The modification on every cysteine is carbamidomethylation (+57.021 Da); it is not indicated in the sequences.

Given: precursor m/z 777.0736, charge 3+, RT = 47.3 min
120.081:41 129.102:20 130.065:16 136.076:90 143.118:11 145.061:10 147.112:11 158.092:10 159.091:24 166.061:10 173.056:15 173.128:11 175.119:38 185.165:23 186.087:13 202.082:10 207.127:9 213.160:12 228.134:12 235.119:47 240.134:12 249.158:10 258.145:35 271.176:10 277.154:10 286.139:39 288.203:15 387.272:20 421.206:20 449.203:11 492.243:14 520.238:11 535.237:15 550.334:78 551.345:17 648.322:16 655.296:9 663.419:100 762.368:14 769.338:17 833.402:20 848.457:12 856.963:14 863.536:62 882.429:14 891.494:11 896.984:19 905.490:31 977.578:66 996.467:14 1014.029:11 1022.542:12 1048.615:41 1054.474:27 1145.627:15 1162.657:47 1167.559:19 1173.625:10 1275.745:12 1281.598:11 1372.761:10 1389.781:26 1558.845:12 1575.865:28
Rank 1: N(deam)GIYAPHWNINANSLLYVIR [strong]
Modified residues: deamidation on N1 | Elemental formula: C108H161N29O29 | Monoisotopic mass: 2328.2015 Da | Share of listed intensity explained: 83% | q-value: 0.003 | Observed mass: 2328.199 Da
Fragment ions: Imm-Y (136.076) | a2 (145.061) | y1-NH3 (158.092) | Imm-W (159.091) | b2 (173.056) | y1 (175.119) | VI-CO internal (185.165) | NA internal (186.087) | NS internal (202.082) | VI internal (213.160) | NI internal (228.134) | PH internal (235.119) | IY-CO internal (249.158) | a3 (258.145) | y2-NH3 (271.176) | IY internal (277.154) | b3 (286.139) | y2 (288.203) | y3 (387.272) | a4 (421.206) | b4 (449.203) | a5 (492.243) | b5 (520.238) | PHWN internal (535.237) | y4 (550.334) | PHWNI internal (648.322) | y5 (663.419) | PHWNIN internal (762.368) | y14-NH3²⁺ (848.457) | y14²⁺ (856.963) | y7 (863.536) | y15-NH3²⁺ (896.984) | y15²⁺ (905.490) | y8 (977.578) | y17-NH3²⁺ (1014.029) | y17²⁺ (1022.542) | y9 (1048.615) | b9 (1054.474) | y10-NH3 (1145.627) | y10 (1162.657) | b10 (1167.559) | y11 (1275.745) | b11 (1281.598) | y12-NH3 (1372.761) | y12 (1389.781) | y13-NH3 (1558.845) | y13 (1575.865)

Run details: Enzymatic digestion was performed using trypsin. Fragmentation was carried out by HCD, with Q Exactive HF as the instrument.